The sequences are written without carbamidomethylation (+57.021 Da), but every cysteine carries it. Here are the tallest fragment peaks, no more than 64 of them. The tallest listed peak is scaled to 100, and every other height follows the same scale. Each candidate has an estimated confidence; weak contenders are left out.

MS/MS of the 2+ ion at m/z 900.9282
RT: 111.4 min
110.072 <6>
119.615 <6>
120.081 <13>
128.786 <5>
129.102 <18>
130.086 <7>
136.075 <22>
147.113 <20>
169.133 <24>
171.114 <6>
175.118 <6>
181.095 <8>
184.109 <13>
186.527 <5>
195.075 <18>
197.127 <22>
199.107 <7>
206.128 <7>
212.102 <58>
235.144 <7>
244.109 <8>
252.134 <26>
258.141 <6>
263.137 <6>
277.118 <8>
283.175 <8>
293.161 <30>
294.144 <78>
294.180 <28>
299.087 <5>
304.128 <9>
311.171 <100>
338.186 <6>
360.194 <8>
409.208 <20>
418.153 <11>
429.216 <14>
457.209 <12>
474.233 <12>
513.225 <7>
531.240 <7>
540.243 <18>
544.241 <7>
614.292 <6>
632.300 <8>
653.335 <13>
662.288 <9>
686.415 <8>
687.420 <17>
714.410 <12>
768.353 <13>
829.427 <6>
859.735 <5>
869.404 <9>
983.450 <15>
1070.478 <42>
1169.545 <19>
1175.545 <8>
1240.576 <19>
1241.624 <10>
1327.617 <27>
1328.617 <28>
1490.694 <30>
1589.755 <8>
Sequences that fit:
#1 NPVYSAVSNTDLMDFK, confident, 99%
PTMs: none
Molecular formula: C79H121N19O27S
Precursor error: +1.0 ppm
Intensity explained: 78%
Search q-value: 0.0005
Protein: Natriuretic peptides A (Nppa, P05125)
Location: 25-40
Species: Mus musculus
Precursor neutral mass: 1799.842 Da
Cleavage: one end was not made by the enzyme
Fragment assignments:
mz,ion
120.081,immonium F
129.102,y1-H2O
130.086,y1-NH3
136.075,immonium Y
147.113,y1
169.133,internal-PV-CO
171.114,internal-AV
184.109,a2
195.075,b2-NH3
197.127,internal-PV
212.102,b2
235.144,internal-VY-CO
263.137,internal-VY
283.175,a3
293.161,b3-H2O
294.144,b3-NH3
294.180,y2
311.171,b3
360.194,internal-PVY
409.208,y3
418.153,internal-SNTD
457.209,b4-NH3
474.233,b4
540.243,y4
544.241,b5-NH3
614.292,b6-H2O
632.300,b6
653.335,y5
768.353,y6
869.404,y7
983.450,y8
1070.478,y9
1169.545,y10
1240.576,y11
1327.617,y12
1328.617,y12 13C
1490.694,y13
1589.755,y14

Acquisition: Source species: Mus musculus. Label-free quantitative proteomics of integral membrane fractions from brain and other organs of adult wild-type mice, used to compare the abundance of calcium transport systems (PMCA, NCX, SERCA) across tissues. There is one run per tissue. The sample: genotype: wild type; material: heart; extract: integral membrane fraction (carbonate-extracted); time: adult. Proteins were cut into peptides with trypsin.